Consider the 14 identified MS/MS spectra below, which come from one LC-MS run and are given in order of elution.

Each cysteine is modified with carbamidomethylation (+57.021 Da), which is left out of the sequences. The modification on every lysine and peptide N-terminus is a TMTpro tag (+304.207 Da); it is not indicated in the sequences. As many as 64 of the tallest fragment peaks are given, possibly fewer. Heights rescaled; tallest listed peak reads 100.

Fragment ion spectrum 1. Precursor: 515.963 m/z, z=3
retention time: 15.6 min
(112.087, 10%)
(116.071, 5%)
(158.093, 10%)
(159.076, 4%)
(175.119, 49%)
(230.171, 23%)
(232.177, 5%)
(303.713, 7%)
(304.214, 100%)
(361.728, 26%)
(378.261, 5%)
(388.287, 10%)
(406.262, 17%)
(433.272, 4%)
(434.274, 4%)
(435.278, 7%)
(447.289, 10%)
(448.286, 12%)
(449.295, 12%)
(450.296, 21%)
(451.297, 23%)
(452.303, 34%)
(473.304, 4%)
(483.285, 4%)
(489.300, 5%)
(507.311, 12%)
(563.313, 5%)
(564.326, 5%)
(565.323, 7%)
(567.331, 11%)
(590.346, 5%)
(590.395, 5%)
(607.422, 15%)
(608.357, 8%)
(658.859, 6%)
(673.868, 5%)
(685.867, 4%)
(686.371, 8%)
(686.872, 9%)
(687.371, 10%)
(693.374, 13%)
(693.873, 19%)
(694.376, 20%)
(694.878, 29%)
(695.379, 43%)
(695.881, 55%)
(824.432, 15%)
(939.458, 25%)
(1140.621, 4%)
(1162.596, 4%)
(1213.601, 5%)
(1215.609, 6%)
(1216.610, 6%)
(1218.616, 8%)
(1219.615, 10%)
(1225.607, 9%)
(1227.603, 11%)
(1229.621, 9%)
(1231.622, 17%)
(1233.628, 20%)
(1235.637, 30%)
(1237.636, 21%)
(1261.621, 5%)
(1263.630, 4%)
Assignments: 175.119 (y1 +R); 607.422 (y2 +K); 304.214 (y2++); 361.728 (y3++ +D); 1140.621 (y7); 406.262 (b1 +T); 507.311 (b2 +T); 608.357 (b3 +T); 824.432 (b5 +TD); 939.458 (b6 +D); 158.093 (y1-NH3); 590.395 (y2-NH3); 489.300 (b2-H2O); 590.346 (b3-H2O); 112.087 (immonium R-NH3)
Proposed sequence: TTTTDDKR
Match confidence: firm
Also possible: none
Elemental formula: C52[13C]14H114N14[15N]4O23
Theoretical neutral mass: 1544.8655 Da
Explained intensity: 33%
Backbone bonds with an ion: 6 of 7
Stretches of unproven order: T4-D5

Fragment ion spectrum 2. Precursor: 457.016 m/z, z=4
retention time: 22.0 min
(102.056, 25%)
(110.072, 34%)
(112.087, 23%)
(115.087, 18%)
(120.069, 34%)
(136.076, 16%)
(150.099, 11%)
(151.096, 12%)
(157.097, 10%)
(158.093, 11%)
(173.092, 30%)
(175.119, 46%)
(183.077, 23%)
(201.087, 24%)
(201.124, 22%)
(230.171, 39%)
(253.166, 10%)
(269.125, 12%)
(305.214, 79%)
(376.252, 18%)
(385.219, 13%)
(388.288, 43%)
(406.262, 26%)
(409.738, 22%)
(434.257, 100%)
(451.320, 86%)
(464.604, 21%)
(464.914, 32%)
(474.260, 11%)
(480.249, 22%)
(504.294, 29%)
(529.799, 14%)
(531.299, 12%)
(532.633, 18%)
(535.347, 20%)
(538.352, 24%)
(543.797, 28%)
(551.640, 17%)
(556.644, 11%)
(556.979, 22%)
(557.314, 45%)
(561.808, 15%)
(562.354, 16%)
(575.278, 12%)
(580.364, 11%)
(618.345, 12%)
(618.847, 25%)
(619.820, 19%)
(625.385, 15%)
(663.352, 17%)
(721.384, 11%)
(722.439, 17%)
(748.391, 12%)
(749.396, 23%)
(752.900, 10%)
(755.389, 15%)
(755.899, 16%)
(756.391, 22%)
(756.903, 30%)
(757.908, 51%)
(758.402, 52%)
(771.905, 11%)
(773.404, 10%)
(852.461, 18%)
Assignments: 451.320 (y1 +K); 538.352 (y2 +S); 625.385 (y3 +S); 722.439 (y4 +P); 504.294 (y6++ +ER); 561.808 (y7++ +D); 464.604 (y9+++ +LR); 434.257 (b1 +E); 409.738 (b4++ +LRD); 474.260 (b5++ +E); 543.797 (b6-NH3++); 406.262 (a1); 385.219 (int. LRD); 102.056 (immonium E); 112.087 (immonium R-NH3); 305.214 (cleaved tag)
Proposed sequence: ELRDERPSSK
Match confidence: firm
Also possible: none
Elemental formula: C65[13C]14H135N19[15N]4O25
Theoretical neutral mass: 1824.0351 Da
Explained intensity: 34%
Backbone bonds with an ion: 8 of 9
Stretches of unproven order: L2-R3

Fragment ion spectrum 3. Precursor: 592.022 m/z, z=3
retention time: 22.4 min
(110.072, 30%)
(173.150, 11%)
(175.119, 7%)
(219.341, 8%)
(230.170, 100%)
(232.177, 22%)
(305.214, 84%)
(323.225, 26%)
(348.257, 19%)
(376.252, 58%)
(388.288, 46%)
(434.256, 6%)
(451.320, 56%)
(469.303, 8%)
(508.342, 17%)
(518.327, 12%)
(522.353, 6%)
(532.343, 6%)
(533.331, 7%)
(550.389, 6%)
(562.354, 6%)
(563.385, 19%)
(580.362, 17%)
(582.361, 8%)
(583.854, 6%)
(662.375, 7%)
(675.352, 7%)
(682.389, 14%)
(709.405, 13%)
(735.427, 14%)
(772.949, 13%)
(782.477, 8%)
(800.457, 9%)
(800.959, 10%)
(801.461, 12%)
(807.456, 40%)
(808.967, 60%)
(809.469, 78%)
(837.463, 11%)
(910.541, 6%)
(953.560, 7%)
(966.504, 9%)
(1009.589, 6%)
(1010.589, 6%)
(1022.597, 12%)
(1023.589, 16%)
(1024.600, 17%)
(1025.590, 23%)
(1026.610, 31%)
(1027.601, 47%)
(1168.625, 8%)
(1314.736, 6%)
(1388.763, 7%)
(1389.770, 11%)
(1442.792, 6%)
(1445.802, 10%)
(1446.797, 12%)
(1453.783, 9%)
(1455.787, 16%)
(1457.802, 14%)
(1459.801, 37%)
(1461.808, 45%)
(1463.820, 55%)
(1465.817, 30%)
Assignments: 451.320 (y1 +K); 580.362 (y2 +E); 709.405 (y3 +E); 837.463 (y4 +Q); 966.504 (y5 +E); 376.252 (b1 +A); 469.303 (b3++ +KE); 533.331 (b4++ +Q); 662.375 (b6++ +EE); 562.354 (y2-H2O); 348.257 (a1); 305.214 (cleaved tag)
Proposed sequence: AKEQEEK
Match confidence: firm
Also possible: none
Elemental formula: C59[13C]21H135N13[15N]6O24
Theoretical neutral mass: 1773.0454 Da
Explained intensity: 22%
Backbone bonds with an ion: 6 of 6
Stretches of unproven order: none

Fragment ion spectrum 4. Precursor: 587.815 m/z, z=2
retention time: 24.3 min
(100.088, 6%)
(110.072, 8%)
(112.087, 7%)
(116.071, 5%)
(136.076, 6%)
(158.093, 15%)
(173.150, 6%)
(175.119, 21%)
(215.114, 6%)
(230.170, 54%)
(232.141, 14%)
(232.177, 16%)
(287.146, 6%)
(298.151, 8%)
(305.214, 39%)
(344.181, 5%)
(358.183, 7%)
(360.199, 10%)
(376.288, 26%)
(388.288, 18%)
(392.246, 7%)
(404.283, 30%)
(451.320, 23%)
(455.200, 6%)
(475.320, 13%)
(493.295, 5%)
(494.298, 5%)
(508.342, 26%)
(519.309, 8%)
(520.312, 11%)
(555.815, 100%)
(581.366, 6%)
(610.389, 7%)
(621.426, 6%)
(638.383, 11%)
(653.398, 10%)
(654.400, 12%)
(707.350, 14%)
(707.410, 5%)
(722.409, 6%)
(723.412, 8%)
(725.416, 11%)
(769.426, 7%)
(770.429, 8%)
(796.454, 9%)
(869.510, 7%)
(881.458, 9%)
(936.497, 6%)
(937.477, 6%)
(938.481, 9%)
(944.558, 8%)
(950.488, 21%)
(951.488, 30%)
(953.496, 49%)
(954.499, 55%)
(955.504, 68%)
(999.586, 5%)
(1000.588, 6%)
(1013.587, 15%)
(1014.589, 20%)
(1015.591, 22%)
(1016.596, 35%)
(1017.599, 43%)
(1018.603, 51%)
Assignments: 175.119 (y1 +R); 232.141 (y2 +G); 404.283 (b1 +V); 475.320 (b2 +A); 638.383 (b3 +Y); 725.416 (b4 +S); 796.454 (b5 +A); 158.093 (y1-NH3); 215.114 (y2-NH3); 707.350 (y7-CH4SO); 707.410 (b4-H2O); 376.288 (a1); 610.389 (a3); 555.815 (precursor-CH4SO++); 112.087 (immonium R-NH3); 136.076 (immonium Y); 305.214 (cleaved tag)
Proposed sequence: VAYSAM(ox)GR
Match confidence: firm
Also possible: none
Elemental formula: C44[13C]7H84N12[15N]2O15S
Theoretical neutral mass: 1173.6137 Da
Explained intensity: 30%
Backbone bonds with an ion: 7 of 7
Stretches of unproven order: none

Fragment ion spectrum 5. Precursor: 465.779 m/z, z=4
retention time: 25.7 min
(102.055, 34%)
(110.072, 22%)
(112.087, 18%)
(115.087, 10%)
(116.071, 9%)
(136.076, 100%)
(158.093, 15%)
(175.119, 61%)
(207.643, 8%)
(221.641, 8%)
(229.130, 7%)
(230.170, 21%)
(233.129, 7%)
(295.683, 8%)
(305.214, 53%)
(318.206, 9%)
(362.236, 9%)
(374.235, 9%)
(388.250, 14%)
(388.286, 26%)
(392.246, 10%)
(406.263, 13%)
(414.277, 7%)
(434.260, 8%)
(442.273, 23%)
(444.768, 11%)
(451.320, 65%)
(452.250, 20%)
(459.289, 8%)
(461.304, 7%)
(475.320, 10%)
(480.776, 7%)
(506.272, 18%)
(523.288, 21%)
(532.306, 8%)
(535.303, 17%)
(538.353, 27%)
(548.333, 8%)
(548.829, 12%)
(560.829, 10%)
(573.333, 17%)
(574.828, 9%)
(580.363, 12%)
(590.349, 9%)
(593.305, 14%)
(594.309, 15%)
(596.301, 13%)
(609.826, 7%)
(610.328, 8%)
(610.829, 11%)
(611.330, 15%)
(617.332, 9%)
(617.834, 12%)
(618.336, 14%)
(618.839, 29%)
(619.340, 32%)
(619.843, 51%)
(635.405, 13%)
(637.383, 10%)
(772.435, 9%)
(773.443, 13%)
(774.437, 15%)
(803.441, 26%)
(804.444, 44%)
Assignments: 451.320 (y1 +K); 538.353 (y2 +S); 635.405 (y3 +P); 318.206 (y3++); 406.263 (b1 +T); 535.303 (b2 +E); 548.829 (b4++ +EK); 102.055 (immonium E); 305.214 (cleaved tag)
Proposed sequence: TEEKEPSK
Match confidence: good
Also possible: none
Elemental formula: C63[13C]21H141N13[15N]6O26
Theoretical neutral mass: 1859.0822 Da
Explained intensity: 21%
Backbone bonds with an ion: 6 of 7
Stretches of unproven order: E3-K4

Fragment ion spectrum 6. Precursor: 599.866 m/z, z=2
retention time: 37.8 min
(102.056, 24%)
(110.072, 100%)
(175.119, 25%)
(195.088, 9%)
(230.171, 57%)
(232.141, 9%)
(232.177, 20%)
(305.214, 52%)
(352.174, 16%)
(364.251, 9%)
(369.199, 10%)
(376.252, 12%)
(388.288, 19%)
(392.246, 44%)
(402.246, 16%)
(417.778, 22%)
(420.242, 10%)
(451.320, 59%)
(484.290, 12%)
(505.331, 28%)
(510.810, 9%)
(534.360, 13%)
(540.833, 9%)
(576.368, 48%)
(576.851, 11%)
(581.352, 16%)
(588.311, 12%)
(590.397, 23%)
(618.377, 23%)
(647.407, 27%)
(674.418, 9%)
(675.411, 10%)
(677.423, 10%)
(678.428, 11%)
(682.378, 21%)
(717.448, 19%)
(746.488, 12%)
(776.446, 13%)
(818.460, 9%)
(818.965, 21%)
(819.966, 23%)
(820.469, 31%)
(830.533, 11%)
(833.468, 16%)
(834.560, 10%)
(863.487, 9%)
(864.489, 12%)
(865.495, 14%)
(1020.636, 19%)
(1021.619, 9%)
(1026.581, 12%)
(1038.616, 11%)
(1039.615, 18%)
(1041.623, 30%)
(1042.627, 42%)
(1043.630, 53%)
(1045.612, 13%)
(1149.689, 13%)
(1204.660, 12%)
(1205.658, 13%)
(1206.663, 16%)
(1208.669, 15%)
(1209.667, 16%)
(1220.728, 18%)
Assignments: 175.119 (y1 +R); 232.141 (y2 +G); 369.199 (y3 +H); 581.352 (y5 +VI); 376.252 (b1 +A); 618.377 (b3 +LE); 717.448 (b4 +V); 830.533 (b5 +I); 352.174 (y3-NH3); 102.056 (immonium E); 110.072 (immonium H); 305.214 (cleaved tag)
Proposed sequence: ALEVIHGR
Match confidence: firm
Also possible: none
Elemental formula: C47[13C]7H92N14[15N]2O14
Theoretical neutral mass: 1197.7154 Da
Explained intensity: 24%
Backbone bonds with an ion: 6 of 7
Stretches of unproven order: L2-E3

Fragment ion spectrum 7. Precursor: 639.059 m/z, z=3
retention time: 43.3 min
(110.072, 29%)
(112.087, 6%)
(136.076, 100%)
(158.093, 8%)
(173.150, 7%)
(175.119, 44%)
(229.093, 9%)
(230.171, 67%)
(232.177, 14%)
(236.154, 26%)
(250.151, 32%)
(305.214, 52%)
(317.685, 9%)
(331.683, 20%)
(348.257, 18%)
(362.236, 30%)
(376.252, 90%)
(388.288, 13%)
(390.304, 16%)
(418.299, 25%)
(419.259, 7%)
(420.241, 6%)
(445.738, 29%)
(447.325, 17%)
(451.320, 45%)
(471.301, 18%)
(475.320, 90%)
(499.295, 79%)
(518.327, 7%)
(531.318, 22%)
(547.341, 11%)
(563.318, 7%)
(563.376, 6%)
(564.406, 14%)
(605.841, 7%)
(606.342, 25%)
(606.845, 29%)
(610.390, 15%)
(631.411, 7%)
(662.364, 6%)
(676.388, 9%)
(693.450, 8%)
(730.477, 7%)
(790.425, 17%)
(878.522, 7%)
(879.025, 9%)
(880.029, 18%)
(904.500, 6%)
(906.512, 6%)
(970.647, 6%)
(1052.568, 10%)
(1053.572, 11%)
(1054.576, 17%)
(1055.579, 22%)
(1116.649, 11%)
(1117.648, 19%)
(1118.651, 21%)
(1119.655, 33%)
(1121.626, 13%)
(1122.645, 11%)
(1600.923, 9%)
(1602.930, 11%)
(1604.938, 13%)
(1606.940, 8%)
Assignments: 451.320 (y1 +K); 564.406 (y2 +I); 693.450 (y3 +E); 563.376 (y4++ +K); 418.299 (b1 +I); 547.341 (b2 +E); 790.425 (b4 +QD); 676.388 (b6++ +KE); 390.304 (a1); 305.214 (cleaved tag)
Proposed sequence: IEQDKEIK
Match confidence: good
Also possible: none
Elemental formula: C67[13C]21H150N14[15N]6O25
Theoretical neutral mass: 1914.1608 Da
Explained intensity: 15%
Backbone bonds with an ion: 6 of 7
Stretches of unproven order: Q3-D4

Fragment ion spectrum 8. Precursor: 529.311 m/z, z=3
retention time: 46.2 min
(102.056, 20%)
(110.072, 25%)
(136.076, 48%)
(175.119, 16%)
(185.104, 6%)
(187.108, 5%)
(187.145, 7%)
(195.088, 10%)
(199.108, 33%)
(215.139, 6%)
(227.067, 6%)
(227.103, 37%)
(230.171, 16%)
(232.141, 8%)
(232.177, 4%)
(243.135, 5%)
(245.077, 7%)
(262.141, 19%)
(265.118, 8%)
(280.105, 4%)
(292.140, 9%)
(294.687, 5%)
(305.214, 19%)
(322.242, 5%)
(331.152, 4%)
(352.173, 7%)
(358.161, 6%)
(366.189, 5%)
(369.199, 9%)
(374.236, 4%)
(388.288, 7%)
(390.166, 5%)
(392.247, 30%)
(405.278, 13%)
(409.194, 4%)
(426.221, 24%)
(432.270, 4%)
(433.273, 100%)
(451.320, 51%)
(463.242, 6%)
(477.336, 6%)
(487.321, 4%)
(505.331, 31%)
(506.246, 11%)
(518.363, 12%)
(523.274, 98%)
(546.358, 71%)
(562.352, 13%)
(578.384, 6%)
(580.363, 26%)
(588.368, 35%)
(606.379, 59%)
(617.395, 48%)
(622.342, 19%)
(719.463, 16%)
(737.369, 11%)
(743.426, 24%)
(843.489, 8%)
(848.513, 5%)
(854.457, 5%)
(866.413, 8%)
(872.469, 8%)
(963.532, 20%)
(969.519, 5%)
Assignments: 451.320 (y1 +K); 580.363 (y2 +E); 743.426 (y3 +Y); 872.469 (y4 +E); 969.519 (y5 +P); 433.273 (b1 +Q); 546.358 (b2 +L); 617.395 (b3 +A); 843.489 (b5 +PE); 562.352 (y2-H2O); 854.457 (y4-H2O); 405.278 (a1); 518.363 (a2); 390.166 (int. PEY); 102.056 (immonium E); 136.076 (immonium Y); 305.214 (cleaved tag)
Proposed sequence: QLAPEYEK
Match confidence: good
Also possible: none
Elemental formula: C60[13C]14H118N12[15N]4O21
Theoretical neutral mass: 1584.9009 Da
Explained intensity: 41%
Backbone bonds with an ion: 7 of 7
Stretches of unproven order: none
Looks chimeric with: SLTLEDVPGHGR (3+, m/z 528.96): 175.119 (y1); 232.141 (y2); 369.199 (y3); 426.221 (y4); 505.331 (b2); 523.274 (y5); 606.379 (b3); 622.342 (y6); 719.463 (b4); 737.369 (y7); 866.413 (y8); 963.532 (b6)

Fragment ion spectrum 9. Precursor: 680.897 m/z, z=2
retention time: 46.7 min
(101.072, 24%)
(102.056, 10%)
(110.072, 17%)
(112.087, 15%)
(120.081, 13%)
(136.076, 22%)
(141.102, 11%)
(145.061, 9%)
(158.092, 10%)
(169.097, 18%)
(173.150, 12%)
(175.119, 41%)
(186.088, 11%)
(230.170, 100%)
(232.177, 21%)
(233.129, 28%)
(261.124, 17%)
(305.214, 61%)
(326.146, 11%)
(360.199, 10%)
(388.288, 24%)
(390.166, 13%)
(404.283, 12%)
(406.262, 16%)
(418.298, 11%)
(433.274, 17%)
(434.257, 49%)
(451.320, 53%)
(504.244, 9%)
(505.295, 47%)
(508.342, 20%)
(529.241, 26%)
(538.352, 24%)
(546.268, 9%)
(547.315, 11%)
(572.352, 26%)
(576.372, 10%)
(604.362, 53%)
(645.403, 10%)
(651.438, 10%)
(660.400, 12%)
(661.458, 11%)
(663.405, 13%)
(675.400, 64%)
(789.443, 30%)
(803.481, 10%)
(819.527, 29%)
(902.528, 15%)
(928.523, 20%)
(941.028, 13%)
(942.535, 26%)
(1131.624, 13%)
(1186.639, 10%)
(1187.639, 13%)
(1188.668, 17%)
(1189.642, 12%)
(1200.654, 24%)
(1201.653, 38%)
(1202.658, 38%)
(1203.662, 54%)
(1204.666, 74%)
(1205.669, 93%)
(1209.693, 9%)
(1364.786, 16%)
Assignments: 175.119 (y1 +R); 360.199 (y3 +GQ); 572.352 (y5 +LV); 928.523 (y9); 433.274 (b1 +Q); 547.315 (b3 +GG); 660.400 (b4 +L); 789.443 (b5 +E); 902.528 (b6 +L); 158.092 (y1-NH3); 101.072 (immonium Q); 102.056 (immonium E); 112.087 (immonium R-NH3); 305.214 (cleaved tag)
Proposed sequence: QGGLELVGQR
Match confidence: good
Also possible: none
Elemental formula: C52[13C]7H102N16[15N]2O18
Theoretical neutral mass: 1359.7795 Da
Explained intensity: 19%
Backbone bonds with an ion: 7 of 9
Stretches of unproven order: G8-Q9
Looks chimeric with: EAVAPYERPALSK (3+, m/z 680.40): 451.320 (y1); 505.295 (b2); 538.352 (y2); 604.362 (b3); 651.438 (y3); 675.400 (b4); 819.527 (y5); 1364.786 (y9)

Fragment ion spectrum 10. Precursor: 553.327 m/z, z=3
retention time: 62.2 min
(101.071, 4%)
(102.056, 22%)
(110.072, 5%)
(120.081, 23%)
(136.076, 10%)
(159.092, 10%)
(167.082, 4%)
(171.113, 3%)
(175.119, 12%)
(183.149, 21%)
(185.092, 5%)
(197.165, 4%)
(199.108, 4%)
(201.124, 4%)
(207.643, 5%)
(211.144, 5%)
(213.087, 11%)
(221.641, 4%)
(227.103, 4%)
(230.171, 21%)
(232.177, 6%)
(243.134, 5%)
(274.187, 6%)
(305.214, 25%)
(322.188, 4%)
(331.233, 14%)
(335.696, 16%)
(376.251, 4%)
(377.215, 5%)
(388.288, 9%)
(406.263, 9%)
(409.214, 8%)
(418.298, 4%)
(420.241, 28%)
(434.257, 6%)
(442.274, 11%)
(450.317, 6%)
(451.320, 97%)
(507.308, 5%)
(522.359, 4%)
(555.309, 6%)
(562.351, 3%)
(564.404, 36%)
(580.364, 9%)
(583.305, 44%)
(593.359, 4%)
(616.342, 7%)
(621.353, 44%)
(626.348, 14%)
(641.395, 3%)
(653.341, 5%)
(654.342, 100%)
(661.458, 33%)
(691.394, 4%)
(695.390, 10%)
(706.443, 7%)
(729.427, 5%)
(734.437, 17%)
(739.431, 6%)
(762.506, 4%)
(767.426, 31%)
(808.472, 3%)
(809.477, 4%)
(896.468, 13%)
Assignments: 451.320 (y1 +K); 564.404 (y2 +L); 661.458 (y3 +P); 331.233 (y3++); 762.506 (y4 +T); 420.241 (b1 +D); 583.305 (b2 +Y); 654.342 (b3 +A); 767.426 (b4 +I); 896.468 (b5 +E); 555.309 (a2); 626.348 (a3); 739.431 (a4); 171.113 (int. TP-CO); 183.149 (int. PL-CO); 199.108 (int. TP); 211.144 (int. PL); 243.134 (int. IE); 102.056 (immonium E); 136.076 (immonium Y); 305.214 (cleaved tag)
Proposed sequence: DYAIETPLK
Match confidence: firm
Also possible: none
Elemental formula: C64[13C]14H126N12[15N]4O22
Theoretical neutral mass: 1656.9584 Da
Explained intensity: 61%
Backbone bonds with an ion: 8 of 8
Stretches of unproven order: none

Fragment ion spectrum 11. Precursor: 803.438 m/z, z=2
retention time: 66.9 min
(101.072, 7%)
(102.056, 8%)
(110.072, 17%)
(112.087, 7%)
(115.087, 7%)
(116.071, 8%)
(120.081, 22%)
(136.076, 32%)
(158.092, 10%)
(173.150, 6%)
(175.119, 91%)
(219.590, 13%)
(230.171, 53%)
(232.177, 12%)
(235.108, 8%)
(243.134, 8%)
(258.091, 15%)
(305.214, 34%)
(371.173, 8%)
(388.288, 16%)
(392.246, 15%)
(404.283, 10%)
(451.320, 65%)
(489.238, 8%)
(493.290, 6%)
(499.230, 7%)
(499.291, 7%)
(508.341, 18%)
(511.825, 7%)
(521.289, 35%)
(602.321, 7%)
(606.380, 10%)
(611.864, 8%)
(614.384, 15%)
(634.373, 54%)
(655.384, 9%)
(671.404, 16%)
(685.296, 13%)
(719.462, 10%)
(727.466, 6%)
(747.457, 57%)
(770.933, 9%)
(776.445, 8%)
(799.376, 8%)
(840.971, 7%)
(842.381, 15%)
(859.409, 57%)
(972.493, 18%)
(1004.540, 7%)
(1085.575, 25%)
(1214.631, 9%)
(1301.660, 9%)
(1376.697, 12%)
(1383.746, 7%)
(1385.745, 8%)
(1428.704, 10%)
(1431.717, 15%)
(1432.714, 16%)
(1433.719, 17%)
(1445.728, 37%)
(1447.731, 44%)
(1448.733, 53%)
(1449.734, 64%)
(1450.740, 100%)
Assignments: 175.119 (y1 +R); 489.238 (y5); 602.321 (y6 +L); 859.409 (y8 +PC); 972.493 (y9 +L); 1085.575 (y10 +L); 392.246 (b1 +S); 521.289 (b2 +E); 634.373 (b3 +L); 747.457 (b4 +L); 1004.540 (b6 +PC); 158.092 (y1-NH3); 842.381 (y8-NH3); 493.290 (a2); 606.380 (a3); 719.462 (a4); 371.173 (int. LPC); 499.230 (int. PCLGA); 102.056 (immonium E); 112.087 (immonium R-NH3); 305.214 (cleaved tag)
Proposed sequence: SELLPCLGAADR
Match confidence: firm
Also possible: none
Elemental formula: C62[13C]7H117N17[15N]2O22S
Theoretical neutral mass: 1604.8517 Da
Explained intensity: 37%
Backbone bonds with an ion: 7 of 11
Stretches of unproven order: P5-C6, G8-D11

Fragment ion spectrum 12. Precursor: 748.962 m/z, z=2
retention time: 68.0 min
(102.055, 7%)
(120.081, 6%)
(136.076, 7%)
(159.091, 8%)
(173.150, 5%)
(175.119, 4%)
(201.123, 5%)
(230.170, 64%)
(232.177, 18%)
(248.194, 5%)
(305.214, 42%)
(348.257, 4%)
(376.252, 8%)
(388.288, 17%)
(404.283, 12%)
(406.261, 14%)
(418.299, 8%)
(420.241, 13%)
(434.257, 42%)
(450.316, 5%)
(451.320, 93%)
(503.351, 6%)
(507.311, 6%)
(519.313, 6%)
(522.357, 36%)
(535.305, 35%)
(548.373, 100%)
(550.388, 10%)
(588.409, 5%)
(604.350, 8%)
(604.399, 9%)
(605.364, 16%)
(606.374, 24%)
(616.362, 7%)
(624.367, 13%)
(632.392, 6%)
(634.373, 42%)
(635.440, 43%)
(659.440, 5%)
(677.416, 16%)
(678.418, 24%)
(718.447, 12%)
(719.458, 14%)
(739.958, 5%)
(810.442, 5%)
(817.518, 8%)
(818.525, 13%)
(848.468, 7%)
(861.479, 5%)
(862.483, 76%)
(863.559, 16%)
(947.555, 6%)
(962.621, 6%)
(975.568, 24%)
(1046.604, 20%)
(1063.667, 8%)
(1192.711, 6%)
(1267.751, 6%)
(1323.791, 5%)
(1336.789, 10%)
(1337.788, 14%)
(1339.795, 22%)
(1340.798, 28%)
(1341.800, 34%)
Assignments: 451.320 (y1 +K); 522.357 (y2 +A); 635.440 (y3 +L); 863.559 (y5 +LD); 962.621 (y6 +V); 1063.667 (y7 +T); 434.257 (b1 +E); 535.305 (b2 +T); 634.373 (b3 +V); 862.483 (b5 +LD); 975.568 (b6 +L); 1046.604 (b7 +A); 616.362 (b3-H2O); 406.261 (a1); 507.311 (a2); 606.374 (a3); 739.958 (precursor-H2O++); 201.123 (int. TV); 102.055 (immonium E); 305.214 (cleaved tag)
Proposed sequence: ETVLDLAK
Match confidence: firm
Also possible: none
Elemental formula: C55[13C]14H119N11[15N]4O20
Theoretical neutral mass: 1495.9107 Da
Explained intensity: 48%
Backbone bonds with an ion: 6 of 7
Stretches of unproven order: L4-D5

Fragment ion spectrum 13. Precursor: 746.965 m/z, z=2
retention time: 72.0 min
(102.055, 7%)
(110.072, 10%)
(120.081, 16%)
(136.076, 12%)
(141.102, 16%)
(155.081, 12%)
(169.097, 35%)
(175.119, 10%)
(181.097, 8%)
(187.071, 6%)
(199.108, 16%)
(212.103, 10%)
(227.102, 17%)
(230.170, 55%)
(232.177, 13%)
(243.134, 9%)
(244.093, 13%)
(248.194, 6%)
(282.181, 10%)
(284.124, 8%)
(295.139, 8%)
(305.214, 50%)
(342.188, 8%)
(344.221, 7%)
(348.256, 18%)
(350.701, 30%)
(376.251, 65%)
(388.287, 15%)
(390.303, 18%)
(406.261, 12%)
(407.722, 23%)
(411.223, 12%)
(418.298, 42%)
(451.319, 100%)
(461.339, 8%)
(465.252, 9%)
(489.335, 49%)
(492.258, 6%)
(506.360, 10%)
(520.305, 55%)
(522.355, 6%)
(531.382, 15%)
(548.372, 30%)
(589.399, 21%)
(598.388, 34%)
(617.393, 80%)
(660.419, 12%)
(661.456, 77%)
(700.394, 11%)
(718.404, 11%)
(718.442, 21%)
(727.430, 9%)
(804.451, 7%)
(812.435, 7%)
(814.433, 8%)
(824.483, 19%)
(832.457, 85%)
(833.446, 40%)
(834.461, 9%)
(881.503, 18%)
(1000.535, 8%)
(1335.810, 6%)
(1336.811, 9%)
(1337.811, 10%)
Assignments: 451.319 (y1 +K); 661.456 (y3 +PL); 418.298 (b1 +L); 531.382 (b2 +L); 660.419 (b3 +E); 390.303 (a1); 102.055 (immonium E); 305.214 (cleaved tag)
Proposed sequence: LLEGDPLK
Match confidence: good
Also possible: none
Elemental formula: C56[13C]14H119N11[15N]4O19
Theoretical neutral mass: 1491.9158 Da
Explained intensity: 23%
Backbone bonds with an ion: 5 of 7
Stretches of unproven order: G4-D5, P6-L7
Looks chimeric with: TNPTNPAIELGPEFK (3+, m/z 746.09): 520.305 (b2); 598.388 (y2); 718.404 (b4); 727.430 (y3); 824.483 (y4); 881.503 (y5); 1000.535 (b7)

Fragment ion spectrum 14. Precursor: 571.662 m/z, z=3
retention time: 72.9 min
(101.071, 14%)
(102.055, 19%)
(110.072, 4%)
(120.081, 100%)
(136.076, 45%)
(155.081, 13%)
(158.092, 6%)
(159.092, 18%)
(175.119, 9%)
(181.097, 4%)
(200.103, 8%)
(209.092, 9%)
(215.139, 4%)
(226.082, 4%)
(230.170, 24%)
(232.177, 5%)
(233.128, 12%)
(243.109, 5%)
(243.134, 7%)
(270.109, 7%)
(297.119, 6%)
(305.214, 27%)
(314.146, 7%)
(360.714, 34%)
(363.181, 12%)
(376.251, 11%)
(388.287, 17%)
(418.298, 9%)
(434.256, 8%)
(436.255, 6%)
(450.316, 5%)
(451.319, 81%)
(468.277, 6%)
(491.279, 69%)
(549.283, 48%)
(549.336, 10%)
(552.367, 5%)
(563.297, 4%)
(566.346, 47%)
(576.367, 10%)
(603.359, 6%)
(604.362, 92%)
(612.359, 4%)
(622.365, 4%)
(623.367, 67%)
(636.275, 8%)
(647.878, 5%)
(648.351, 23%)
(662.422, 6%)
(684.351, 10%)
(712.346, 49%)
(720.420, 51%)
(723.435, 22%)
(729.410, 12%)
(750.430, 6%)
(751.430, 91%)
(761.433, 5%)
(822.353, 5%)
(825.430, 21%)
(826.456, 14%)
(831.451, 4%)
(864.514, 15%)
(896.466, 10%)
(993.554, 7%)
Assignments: 451.319 (y1 +K); 566.346 (y2 +D); 623.367 (y3 +G); 720.420 (y4 +P); 360.714 (y4++); 376.251 (b1 +A); 491.279 (b2 +D); 604.362 (b3 +L); 751.430 (b4 +F); 864.514 (b5 +L); 993.554 (b6 +E); 831.451 (y5-H2O); 576.367 (a3); 723.435 (a4); 155.081 (int. PG); 215.139 (int. LE-CO); 243.134 (int. LE); 270.109 (int. PGD); 102.055 (immonium E); 120.081 (immonium F); 305.214 (cleaved tag)
Proposed sequence: ADLFLEPGDK
Match confidence: firm
Also possible: none
Elemental formula: C66[13C]14H127N13[15N]4O23
Theoretical neutral mass: 1711.9642 Da
Explained intensity: 61%
Backbone bonds with an ion: 9 of 9
Stretches of unproven order: none
Looks chimeric with: EDYLAQNAFTPYDK (4+, m/z 571.55): 549.283 (b2); 712.346 (b3); 729.410 (y3); 825.430 (b4); 896.466 (b5)

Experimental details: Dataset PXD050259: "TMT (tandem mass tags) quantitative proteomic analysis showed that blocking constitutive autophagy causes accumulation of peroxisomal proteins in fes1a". The biological source of the sample is Arabidopsis thaliana. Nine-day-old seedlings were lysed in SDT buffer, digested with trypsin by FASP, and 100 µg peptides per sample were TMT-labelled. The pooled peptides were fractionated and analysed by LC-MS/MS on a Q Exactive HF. Conditions of this sample: material: seedlings; medium: MS solid medium. Proteolysis was carried out with trypsin. The instrument in this experiment was Q Exactive HF; ions were fragmented by HCD.